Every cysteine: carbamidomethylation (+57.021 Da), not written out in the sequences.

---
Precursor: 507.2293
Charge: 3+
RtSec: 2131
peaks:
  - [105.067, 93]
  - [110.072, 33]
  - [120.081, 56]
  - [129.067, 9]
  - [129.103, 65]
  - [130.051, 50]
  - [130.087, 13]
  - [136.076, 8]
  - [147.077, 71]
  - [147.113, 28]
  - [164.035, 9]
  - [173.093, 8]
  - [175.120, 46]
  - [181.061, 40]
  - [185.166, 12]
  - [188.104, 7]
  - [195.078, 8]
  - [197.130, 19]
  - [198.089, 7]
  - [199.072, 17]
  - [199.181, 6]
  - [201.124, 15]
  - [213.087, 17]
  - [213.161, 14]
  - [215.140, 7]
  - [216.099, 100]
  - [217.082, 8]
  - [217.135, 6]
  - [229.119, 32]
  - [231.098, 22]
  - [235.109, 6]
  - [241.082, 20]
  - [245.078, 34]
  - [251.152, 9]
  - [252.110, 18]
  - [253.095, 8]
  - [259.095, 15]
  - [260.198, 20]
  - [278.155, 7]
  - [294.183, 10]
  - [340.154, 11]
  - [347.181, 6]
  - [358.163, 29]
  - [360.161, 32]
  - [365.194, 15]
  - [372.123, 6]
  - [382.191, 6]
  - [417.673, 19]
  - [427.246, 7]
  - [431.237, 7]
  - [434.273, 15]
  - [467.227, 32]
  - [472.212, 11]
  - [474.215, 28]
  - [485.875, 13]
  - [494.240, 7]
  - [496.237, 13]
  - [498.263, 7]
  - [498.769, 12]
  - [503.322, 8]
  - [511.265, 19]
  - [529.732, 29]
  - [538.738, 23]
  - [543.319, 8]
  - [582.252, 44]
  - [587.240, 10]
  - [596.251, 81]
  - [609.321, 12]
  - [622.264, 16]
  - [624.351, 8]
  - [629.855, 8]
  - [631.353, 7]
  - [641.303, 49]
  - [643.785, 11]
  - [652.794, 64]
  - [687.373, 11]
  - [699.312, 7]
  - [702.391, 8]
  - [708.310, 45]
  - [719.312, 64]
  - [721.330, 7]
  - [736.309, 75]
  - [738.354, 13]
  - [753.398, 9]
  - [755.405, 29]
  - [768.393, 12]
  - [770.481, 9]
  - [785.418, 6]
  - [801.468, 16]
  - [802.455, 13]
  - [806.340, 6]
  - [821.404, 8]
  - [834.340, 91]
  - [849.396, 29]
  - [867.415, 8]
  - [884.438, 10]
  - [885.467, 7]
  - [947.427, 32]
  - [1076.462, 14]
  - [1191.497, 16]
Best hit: SQIDEIDHDYER, firm, 99%
Mods: none
Elemental formula: C63H94N18O26
Monoisotopic mass: 1518.6587 Da
Mass error: +4.9 ppm
Intensity explained: 41%
Organism: Homo sapiens
Peak labels:
| m/z | ion |
|---|---|
| 175.120 | y1 |
| 467.227 | y3 |
| 582.252 | y4 |
| 719.312 | y5 |
| 360.161 | y5^2 |
| 834.340 | y6 |
| 417.673 | y6^2 |
| 947.427 | y7 |
| 474.215 | y7^2 |
| 1076.462 | y8 |
| 538.738 | y8^2 |
| 1191.497 | y9 |
| 596.251 | y9^2 |
| 652.794 | y10^2 |
| 216.099 | b2 |
| 529.732 | y8-H2O^2 |
| 587.240 | y9-H2O^2 |
| 643.785 | y10-H2O^2 |
| 708.310 | y11-NH3^2 |
| 198.089 | b2-H2O |
| 199.072 | b2-NH3 |
| 188.104 | a2 |
| 340.154 | IDE-H2O internal |
| 358.163 | IDE internal |
| 110.072 | H immonium |
| 136.076 | Y immonium |

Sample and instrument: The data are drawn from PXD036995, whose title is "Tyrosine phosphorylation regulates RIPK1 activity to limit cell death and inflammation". Sample source (organism): Homo sapiens. The sample: strain: HEK293T; material: cells; genotype: overexpression of Flag-tagged human RIPK1; treatment: anti-Flag pull-down of Flag-RIPK1; extract: anti-Flag immunoprecipitate, in-gel tryptic digest. Protein cleavage by trypsin. The fragmentation method was HCD, and the measurements were made on Orbitrap Fusion.